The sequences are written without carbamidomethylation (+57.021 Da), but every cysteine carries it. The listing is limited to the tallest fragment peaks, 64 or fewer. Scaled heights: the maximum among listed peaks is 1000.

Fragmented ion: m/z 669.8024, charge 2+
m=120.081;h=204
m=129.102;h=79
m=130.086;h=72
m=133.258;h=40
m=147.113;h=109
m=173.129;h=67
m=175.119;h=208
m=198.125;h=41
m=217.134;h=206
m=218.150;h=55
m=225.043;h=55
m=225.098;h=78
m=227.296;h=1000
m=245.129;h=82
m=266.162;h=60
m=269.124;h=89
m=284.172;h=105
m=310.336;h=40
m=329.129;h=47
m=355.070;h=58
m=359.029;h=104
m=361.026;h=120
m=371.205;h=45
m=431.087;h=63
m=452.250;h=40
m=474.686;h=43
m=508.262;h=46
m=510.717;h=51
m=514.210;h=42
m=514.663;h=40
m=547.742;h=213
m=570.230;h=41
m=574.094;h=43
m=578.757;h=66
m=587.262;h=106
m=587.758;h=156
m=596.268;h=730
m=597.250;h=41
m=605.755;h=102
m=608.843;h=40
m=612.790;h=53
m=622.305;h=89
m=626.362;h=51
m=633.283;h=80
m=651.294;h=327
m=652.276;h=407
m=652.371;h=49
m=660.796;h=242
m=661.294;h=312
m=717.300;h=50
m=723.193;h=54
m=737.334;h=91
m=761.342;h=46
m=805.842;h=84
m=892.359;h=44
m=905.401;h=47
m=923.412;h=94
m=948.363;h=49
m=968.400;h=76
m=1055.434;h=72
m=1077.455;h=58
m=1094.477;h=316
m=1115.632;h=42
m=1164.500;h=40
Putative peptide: FPGNWDNHSHK, probability 99%
Elemental formula: C60H79N19O17; Precursor mass error: +0.1 ppm; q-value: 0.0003; Protein match: Lactadherin (MFGE8, Q08431); Taxon: Homo sapiens; Measured neutral mass: 1337.590 Da; Order not shown by the fragments: G3-N4
Identified fragments:
ion	m/z
y1	147.11
y2	284.17
y3	371.21
y4	508.26
y5	622.31
y6	737.33
y7	923.41
y9	1094.48
y9++	547.74
y10++	596.27
b2	245.13
b6	717.30
b8	968.40
b9	1055.43
y1-H2O	129.10
y1-NH3	130.09
y2-H2O	266.16
y7-H2O	905.40
y8-NH3++	510.72
y9-NH3	1077.46
y10-H2O++	587.26
y10-NH3++	587.76
a2	217.13
prec-H2O++	660.80
prec-NH3++	661.29
int(HS)	225.10
int(PGN)	269.12
int(PGNWD)	570.23
immonium F	120.08

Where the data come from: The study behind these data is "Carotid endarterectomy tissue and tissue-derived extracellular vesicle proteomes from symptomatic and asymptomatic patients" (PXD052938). The sample was prepared from Homo sapiens. Proteins were cut into peptides with trypsin. MS/MS on Orbitrap Exploris 480, fragmentation by HCD.